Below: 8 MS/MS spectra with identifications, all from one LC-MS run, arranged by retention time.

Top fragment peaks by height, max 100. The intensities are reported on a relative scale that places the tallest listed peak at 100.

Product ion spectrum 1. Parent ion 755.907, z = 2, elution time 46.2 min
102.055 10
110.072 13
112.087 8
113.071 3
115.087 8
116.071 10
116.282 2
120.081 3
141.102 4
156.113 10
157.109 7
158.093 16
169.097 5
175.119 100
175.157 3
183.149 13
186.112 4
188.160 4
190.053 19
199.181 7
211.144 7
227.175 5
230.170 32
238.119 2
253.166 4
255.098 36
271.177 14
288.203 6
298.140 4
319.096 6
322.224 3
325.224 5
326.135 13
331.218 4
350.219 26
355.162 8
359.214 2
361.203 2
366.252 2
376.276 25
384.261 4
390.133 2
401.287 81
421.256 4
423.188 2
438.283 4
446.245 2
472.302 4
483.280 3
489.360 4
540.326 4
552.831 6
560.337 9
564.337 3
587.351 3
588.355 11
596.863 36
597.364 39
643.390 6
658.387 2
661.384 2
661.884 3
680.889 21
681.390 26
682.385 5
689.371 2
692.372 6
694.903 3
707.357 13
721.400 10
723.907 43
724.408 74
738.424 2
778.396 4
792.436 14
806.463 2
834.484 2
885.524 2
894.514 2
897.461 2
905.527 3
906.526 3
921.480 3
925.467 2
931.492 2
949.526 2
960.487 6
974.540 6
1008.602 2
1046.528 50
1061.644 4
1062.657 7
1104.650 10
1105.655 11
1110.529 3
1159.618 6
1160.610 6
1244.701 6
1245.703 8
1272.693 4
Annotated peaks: y1 +R 175.12 | y2 +L 288.20 | y3 +I 401.29 | y5 +AD 587.35 | y6 +A 658.39 | y11++ 596.86 | y12++ +E 661.38 | b1 +[Acetyl]-M[Oxidation] 190.05 | b2 +E 319.10 | b3 +A 390.13 | b10 1110.53 | y1-H2O 157.11 | y1-NH3 158.09 | y2-NH3 271.18 | y3-NH3 384.26 | y8-NH3 894.51 | y10-NH3 1104.65 | y10-NH3++ 552.83 | b2-CH4SO 255.10 | b3-CH4SO 326.14 | b4-CH4SO 423.19 | b6-CH4SO 692.37 | b10-CH4SO 1046.53 | b11-CH4SO 1159.62 | b12-CH4SO 1272.69 | precursor-CH4SO++ 723.91 | int(EAP) 298.14 | int(PAAD) 355.16 | int(APLR) 438.28 | imm. E 102.06 | imm. R-NH3 112.09 | y11++ iso1 597.36 | precursor-CH4SO++ iso1 724.41 | y10-NH3 iso1 1105.66
Peptide candidates:
1) [Acetyl]-M[Oxidation]EAPLRPAADILR	0.99
Calculated mass: 1509.7973 Da
Matched intensity: 60%
Protein's organism: Mus musculus

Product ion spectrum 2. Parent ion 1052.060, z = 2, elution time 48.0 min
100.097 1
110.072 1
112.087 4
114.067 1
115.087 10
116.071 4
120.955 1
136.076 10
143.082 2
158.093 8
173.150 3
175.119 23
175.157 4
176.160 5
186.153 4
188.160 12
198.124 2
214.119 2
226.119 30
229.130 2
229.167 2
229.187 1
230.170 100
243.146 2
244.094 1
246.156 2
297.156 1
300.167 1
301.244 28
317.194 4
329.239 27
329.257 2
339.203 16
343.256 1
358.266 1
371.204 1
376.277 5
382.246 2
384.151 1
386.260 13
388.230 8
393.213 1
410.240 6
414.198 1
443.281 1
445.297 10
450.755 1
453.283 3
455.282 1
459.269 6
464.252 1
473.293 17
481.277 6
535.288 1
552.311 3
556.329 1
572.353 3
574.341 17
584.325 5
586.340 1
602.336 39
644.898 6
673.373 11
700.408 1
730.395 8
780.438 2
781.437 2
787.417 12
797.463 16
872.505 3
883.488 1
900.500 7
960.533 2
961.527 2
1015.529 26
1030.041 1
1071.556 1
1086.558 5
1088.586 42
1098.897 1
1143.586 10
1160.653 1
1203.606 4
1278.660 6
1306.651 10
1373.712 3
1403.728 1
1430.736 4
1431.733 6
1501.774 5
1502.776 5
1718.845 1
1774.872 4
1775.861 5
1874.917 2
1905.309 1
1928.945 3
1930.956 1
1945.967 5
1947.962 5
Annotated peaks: y1 +R 175.12 | y2 +A 246.16 | y3 +A 317.19 | y4 +A 388.23 | y5 +A 459.27 | y6 +L 572.35 | y7 +Q 700.41 | y8 +P 797.46 | y9 +Y 960.53 | y11 +AG 1088.59 | y12 +D 1203.61 | y14 +GL 1373.71 | y15 +G 1430.74 | y16 +A 1501.77 | y19 +GSE 1774.87 | b1 +[TMT6plex]-V 329.24 | b2 +G 386.26 | b3 +S 473.29 | b4 +E 602.34 | b5 +A 673.37 | b6 +G 730.40 | b7 +G 787.42 | b8 +L 900.50 | b9 +D 1015.53 | b10 +A 1086.56 | b11 +G 1143.59 | b12 +Y 1306.65 | y1-NH3 158.09 | y2-NH3 229.13 | y3-NH3 300.17 | y4-NH3 371.20 | y8-NH3 780.44 | y11-NH3 1071.56 | b3-H2O 455.28 | b4-H2O 584.33 | a1 301.24 | a2 358.27 | a3 445.30 | a4 574.34 | a8 872.51 | a12 1278.66 | int(AA-CO) 115.09 | int(AA) 143.08 | int(PQ-CO) 198.12 | int(AAA) 214.12 | int(PQ) 226.12 | int(DAG) 244.09 | int(PQL) 339.20 | int(PQLA) 410.24 | int(PQLAA) 481.28 | int(PQLAAA) 552.31 | imm. R-NH3 112.09 | imm. Y 136.08 | intact tag 230.17 | y15 iso1 1431.73 | y16 iso1 1502.78 | y19 iso1 1775.86
Peptide candidates:
1) [TMT6plex]-VGSEAGGLDAGYPQLAAAAR	0.99
Calculated mass: 2102.0959 Da
Matched intensity: 86%
Protein's organism: Mus musculus

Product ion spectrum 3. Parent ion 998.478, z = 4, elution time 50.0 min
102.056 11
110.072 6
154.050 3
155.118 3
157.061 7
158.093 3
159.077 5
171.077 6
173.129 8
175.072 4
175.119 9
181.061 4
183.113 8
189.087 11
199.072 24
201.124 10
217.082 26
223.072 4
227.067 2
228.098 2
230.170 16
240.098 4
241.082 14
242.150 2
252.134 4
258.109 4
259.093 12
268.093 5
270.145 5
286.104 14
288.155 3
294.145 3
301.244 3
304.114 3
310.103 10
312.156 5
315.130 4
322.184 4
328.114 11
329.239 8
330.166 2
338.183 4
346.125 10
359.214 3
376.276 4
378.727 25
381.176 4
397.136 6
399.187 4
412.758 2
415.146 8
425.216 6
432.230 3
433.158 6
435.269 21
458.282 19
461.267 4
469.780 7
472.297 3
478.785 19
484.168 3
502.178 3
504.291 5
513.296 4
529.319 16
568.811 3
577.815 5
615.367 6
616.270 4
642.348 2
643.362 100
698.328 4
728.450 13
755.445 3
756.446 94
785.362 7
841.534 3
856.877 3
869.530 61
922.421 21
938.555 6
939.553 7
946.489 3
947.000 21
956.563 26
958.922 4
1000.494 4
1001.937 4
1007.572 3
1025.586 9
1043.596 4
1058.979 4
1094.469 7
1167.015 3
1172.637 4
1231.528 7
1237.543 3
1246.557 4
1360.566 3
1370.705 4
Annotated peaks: y1 +R 175.12 | y2 +Y 338.18 | y3 +S 425.22 | y5 +C[Carbamidomethyl]L 698.33 | y6 +S 785.36 | y7 +H 922.42 | y9 +GD 1094.47 | y10 +H 1231.53 | y10++ 616.27 | y11 +E 1360.57 | y17++ 1001.94 | b1 +[TMT6plex]-V 329.24 | b2 +E 458.28 | b3 +A 529.32 | b4 +N 643.36 | b5 +L 756.45 | b6 +L 869.53 | b7 +S 956.56 | b8 +S 1043.60 | b9 +E 1172.64 | y1-NH3 158.09 | y14-NH3++ 856.88 | b7-H2O 938.56 | b8-H2O 1025.59 | b11-H2O 1370.71 | a1 301.24 | a4 615.37 | a5 728.45 | a6 841.53 | int(SS-H2O) 157.06 | int(SA) 159.08 | int(LS-CO) 173.13 | int(SS) 175.07 | int(LS-H2O) 183.11 | int(SE-CO) 189.09 | int(SE-H2O) 199.07 | int(LS) 201.12 | int(SE) 217.08 | int(EQ-H2O) 240.10 | int(EE-H2O) 241.08 | int(QL) 242.15 | int(EQ) 258.11 | int(EE) 259.09 | int(LSS-H2O) 270.15 | int(SSE-H2O) 286.10 | int(LSS) 288.16 | int(SSE) 304.11 | int(ESL-H2O) 312.16 | int(EAN) 315.13 | int(SEE-H2O) 328.11 | int(ESL) 330.17 | int(SEE) 346.13 | int(SSEE) 433.16 | imm. E 102.06 | imm. H 110.07 | intact tag 230.17 | b7-H2O iso1 939.55
Peptide candidates:
1) [TMT6plex]-VEANLLSSEESLSASELSGEQLQEHGDHSC[Carbamidomethyl]LSYR	0.99
Calculated mass: 3989.8752 Da
Matched intensity: 74%
Protein's organism: Mus musculus

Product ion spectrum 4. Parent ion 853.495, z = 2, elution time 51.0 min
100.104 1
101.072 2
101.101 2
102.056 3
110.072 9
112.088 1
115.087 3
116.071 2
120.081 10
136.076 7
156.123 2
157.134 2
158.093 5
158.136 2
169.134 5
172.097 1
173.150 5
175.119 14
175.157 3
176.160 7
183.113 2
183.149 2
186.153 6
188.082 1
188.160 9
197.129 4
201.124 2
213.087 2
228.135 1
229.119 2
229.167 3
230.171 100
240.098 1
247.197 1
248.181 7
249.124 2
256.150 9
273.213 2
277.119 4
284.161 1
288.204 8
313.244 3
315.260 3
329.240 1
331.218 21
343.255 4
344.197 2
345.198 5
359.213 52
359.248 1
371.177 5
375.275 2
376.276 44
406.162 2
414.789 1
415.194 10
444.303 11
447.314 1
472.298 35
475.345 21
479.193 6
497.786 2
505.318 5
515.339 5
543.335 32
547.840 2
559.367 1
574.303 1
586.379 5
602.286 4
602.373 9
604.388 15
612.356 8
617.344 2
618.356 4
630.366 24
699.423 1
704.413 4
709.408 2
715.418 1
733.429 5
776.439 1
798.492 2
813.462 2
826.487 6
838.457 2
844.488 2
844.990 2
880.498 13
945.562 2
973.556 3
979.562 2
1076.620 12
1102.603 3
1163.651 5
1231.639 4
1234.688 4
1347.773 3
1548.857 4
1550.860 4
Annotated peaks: y1 +K[TMT6plex] 376.28 | y2 +V 475.35 | y3 +E 604.39 | y4 +E 733.43 | y5 +F 880.50 | y6 +V 979.56 | y7 +P 1076.62 | y8 +S 1163.65 | y9 +A 1234.69 | y10 +L 1347.77 | b1 +[TMT6plex]-E 359.21 | b2 +L 472.30 | b3 +A 543.34 | b4 +S 630.37 | b6 +PV 826.49 | b7 +F 973.56 | b8 +E 1102.60 | b9 +E 1231.64 | y1-NH3 359.25 | y3-H2O 586.38 | y4-H2O 715.42 | b4-H2O 612.36 | b5-H2O 709.41 | a1 331.22 | a2 444.30 | a3 515.34 | a4 602.37 | a6 798.49 | a7 945.56 | precursor-H2O++ 844.49 | int(PV-CO) 169.13 | int(PV) 197.13 | int(EV-CO) 201.12 | int(EV) 229.12 | int(FE-CO) 249.12 | int(FE) 277.12 | int(SPV) 284.16 | int(PVF) 344.20 | int(FEE) 406.16 | int(PVFEE) 602.29 | imm. E 102.06 | imm. F 120.08 | intact tag 230.17 | precursor-H2O++ iso1 844.99
Peptide candidates:
1) [TMT6plex]-ELASPVFEEVK[TMT6plex]	0.99
Calculated mass: 1704.9704 Da
Matched intensity: 71%
Protein's organism: Mus musculus

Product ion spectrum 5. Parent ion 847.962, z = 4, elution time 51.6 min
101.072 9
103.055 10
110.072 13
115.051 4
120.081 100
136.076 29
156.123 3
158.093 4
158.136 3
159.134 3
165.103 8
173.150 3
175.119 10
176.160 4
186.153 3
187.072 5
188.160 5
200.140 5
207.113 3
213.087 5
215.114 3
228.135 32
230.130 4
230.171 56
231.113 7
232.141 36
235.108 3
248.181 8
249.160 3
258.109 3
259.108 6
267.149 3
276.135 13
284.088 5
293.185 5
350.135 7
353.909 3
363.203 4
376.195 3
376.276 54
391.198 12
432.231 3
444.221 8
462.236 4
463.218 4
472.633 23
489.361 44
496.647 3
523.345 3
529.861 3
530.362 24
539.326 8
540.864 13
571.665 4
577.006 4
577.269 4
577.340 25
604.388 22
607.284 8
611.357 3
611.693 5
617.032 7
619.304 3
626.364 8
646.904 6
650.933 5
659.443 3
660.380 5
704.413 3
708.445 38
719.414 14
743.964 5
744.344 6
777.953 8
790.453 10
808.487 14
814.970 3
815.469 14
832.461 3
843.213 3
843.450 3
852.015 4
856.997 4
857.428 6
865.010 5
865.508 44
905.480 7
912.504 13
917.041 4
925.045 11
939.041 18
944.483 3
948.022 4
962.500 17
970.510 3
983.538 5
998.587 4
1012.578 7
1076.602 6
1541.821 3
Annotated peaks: y1 +K[TMT6plex] 376.28 | y2 +L 489.36 | y3 +D 604.39 | y4 +D 719.41 | y5 +A 790.45 | y6 +D 905.48 | y7 +G 962.50 | b3++ +[TMT6plex]-K[TMT6plex]K[TMT6plex]D 530.36 | b3+++ 353.91 | b5++ +LQ 650.93 | b6++ +D 708.45 | b6+++ 472.63 | b7++ +A 743.96 | b8++ +E 808.49 | b8+++ 539.33 | b9++ +N 865.51 | b9+++ 577.34 | b10++ +F 939.04 | b10+++ 626.36 | b11++ +F 1012.58 | b12++ +Q 1076.60 | y7-H2O 944.48 | b9-NH3++ 857.00 | int(DA) 187.07 | int(FQ) 276.14 | imm. Q 101.07 | imm. F 120.08 | intact tag 230.17
Peptide candidates:
1) [TMT6plex]-K[TMT6plex]K[TMT6plex]DLQDAENFFQFQGDADDLK[TMT6plex]	0.99
Calculated mass: 3387.8122 Da
Matched intensity: 56%
Protein's organism: Mus musculus

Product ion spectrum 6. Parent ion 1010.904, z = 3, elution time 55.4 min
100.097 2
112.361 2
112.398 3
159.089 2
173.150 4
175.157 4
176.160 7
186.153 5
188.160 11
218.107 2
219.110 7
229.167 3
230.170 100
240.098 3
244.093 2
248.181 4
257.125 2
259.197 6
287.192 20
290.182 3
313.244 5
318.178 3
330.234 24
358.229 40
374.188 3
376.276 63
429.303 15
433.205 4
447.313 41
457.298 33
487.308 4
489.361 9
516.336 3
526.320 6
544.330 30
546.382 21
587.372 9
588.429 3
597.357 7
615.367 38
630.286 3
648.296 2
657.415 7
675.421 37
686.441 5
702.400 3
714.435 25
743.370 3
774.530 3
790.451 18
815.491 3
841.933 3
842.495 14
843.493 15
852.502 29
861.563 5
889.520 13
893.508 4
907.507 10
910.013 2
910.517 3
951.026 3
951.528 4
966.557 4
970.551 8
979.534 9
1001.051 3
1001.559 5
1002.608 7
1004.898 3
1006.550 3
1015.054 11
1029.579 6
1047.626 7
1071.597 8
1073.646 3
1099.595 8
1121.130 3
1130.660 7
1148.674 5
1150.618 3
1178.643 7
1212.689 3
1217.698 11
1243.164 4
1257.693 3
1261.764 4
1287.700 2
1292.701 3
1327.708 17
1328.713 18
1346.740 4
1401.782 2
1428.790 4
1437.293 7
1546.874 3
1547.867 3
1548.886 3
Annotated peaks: y1 +K[TMT6plex] 376.28 | y2 +A 447.31 | y3 +V 546.38 | y4 +E 675.42 | y5 +D 790.45 | y6 +V 889.52 | y7 +L 1002.61 | y8 +A 1073.65 | y9 +G 1130.66 | y10 +S 1217.70 | y11 +E 1346.74 | y12++ +K[TMT6plex] 852.50 | y13++ +D 910.01 | y14++ +L 966.56 | y20++ 1287.70 | b1 +[TMT6plex]-G 287.19 | b2 +A 358.23 | b3 +V 457.30 | b4 +S 544.33 | b5 +A 615.37 | b6 +V 714.44 | b7 +Q 842.50 | b8 +Q 970.55 | b9 +E 1099.60 | b10 +L 1212.69 | b11 +D 1327.71 | b13++ +K[TMT6plex]E 907.51 | b14++ +S 951.03 | b15++ +G 979.53 | b16++ +A 1015.05 | b17++ +L 1071.60 | b18++ +V 1121.13 | b19++ +D 1178.64 | b20++ +E 1243.16 | b21++ +V 1292.70 | y4-H2O 657.42 | y12-H2O++ 843.49 | y17-NH3++ 1150.62 | b4-H2O 526.32 | b5-H2O 597.36 | a1 259.20 | a2 330.23 | a3 429.30 | a4 516.34 | a5 587.37 | a6 686.44 | precursor-H2O+++ 1004.90 | int(QQ) 257.13 | int(K[TMT6plex]E) 487.31 | intact tag 230.17 | y13++ iso1 910.52 | b14++ iso1 951.53 | b11 iso1 1328.71
Peptide candidates:
1) [TMT6plex]-GAVSAVQQELDK[TMT6plex]ESGALVDEVAK[TMT6plex]	0.99
Calculated mass: 3029.6853 Da
Matched intensity: 82%
Protein's organism: Mus musculus

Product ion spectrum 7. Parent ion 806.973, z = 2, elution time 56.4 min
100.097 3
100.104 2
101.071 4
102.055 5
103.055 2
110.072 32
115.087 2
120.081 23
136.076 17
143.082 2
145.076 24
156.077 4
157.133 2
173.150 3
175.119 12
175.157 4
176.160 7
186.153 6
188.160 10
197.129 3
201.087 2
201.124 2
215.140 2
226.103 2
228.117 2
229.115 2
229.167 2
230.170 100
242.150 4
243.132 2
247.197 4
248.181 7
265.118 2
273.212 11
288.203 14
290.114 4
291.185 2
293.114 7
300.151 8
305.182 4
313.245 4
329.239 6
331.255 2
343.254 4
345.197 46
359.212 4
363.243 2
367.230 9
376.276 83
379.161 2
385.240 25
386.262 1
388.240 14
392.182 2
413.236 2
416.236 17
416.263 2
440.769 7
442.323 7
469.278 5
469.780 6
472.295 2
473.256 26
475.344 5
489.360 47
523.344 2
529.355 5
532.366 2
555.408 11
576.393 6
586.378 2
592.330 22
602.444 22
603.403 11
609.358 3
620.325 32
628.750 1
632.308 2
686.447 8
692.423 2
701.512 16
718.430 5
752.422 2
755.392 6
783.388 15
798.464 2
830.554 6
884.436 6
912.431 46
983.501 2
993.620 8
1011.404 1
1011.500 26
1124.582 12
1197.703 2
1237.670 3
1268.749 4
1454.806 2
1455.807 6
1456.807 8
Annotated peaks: y1 +K[TMT6plex] 376.28 | y2 +L 489.36 | y3 +I 602.44 | y4 +V 701.51 | y5 +E 830.55 | y6 +Y 993.62 | y8 +GF 1197.70 | y9 +A 1268.75 | b1 +[TMT6plex]-D 345.20 | b2 +A 416.24 | b3 +G 473.26 | b4 +F 620.33 | b5 +Y 783.39 | b6 +E 912.43 | b7 +V 1011.50 | b8 +I 1124.58 | b9 +L 1237.67 | a2 388.24 | a4 592.33 | a5 755.39 | a6 884.44 | a7 983.50 | precursor-NH3++ 798.46 | int(YE-CO) 265.12 | int(YE) 293.11 | int(YEV) 392.18 | imm. E 102.06 | imm. F 120.08 | imm. Y 136.08 | intact tag 230.17
Peptide candidates:
1) [TMT6plex]-DAGFYEVILK[TMT6plex]	0.99
Calculated mass: 1611.9278 Da
Matched intensity: 63%
Protein's organism: Mus musculus

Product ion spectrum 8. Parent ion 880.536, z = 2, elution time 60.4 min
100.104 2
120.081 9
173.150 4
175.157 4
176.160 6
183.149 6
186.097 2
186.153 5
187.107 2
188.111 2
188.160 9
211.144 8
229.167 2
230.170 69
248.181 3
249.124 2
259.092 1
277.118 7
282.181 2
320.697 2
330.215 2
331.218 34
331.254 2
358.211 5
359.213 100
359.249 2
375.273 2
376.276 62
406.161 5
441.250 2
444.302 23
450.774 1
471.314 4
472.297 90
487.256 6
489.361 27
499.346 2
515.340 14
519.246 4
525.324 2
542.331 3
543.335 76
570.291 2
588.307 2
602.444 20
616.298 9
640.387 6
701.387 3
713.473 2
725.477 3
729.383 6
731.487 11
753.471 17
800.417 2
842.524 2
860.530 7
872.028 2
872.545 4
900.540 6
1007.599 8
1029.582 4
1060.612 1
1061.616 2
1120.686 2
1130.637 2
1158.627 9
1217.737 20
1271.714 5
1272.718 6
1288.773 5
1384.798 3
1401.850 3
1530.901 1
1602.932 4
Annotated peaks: y1 +K[TMT6plex] 376.28 | y2 +I 489.36 | y3 +L 602.44 | y4 +E 731.49 | y5 +E 860.53 | y6 +F 1007.60 | y7 +L 1120.69 | y8 +P 1217.74 | y9 +A 1288.77 | y10 +L 1401.85 | b1 +[TMT6plex]-E 359.21 | b2 +L 472.30 | b3 +A 543.34 | b4 +P 640.39 | b5 +L 753.47 | b6 +F 900.54 | b7 +E 1029.58 | b8 +E 1158.63 | b9 +L 1271.71 | b10 +I 1384.80 | y1-NH3 359.25 | y4-H2O 713.47 | y5-H2O 842.52 | b3-H2O 525.32 | a1 331.22 | a2 444.30 | a3 515.34 | a5 725.48 | a6 872.55 | a8 1130.64 | precursor-NH3++ 872.03 | int(PL-CO) 183.15 | int(PL) 211.14 | int(FE-CO) 249.12 | int(EE) 259.09 | int(FE) 277.12 | int(LAP) 282.18 | int(PLF) 358.21 | int(FEE) 406.16 | int(PLFE) 487.26 | int(LFEE) 519.25 | int(PLFEE) 616.30 | int(PLFEEL) 729.38 | imm. F 120.08 | intact tag 230.17 | b9 iso1 1272.72
Peptide candidates:
1) [TMT6plex]-ELAPLFEELIK[TMT6plex]	0.99
Calculated mass: 1759.0537 Da
Matched intensity: 90%
Protein's organism: Mus musculus

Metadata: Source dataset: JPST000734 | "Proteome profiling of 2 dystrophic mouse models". The sample was prepared from Mus musculus. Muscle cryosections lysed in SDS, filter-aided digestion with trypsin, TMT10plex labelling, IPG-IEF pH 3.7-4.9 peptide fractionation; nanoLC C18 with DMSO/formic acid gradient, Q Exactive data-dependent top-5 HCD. Recorded for this sample: strain: C57BL/6 background; material: tibialis anterior muscle; health: mixed: healthy and Duchenne muscular dystrophy models; time: 16 weeks of age; multiplexed genotypes: wild type, mdx, mdx52 (3 mice each); fraction: IEF fraction 33. Protease: trypsin. Note that the data were acquired on Q Exactive with HCD fragmentation.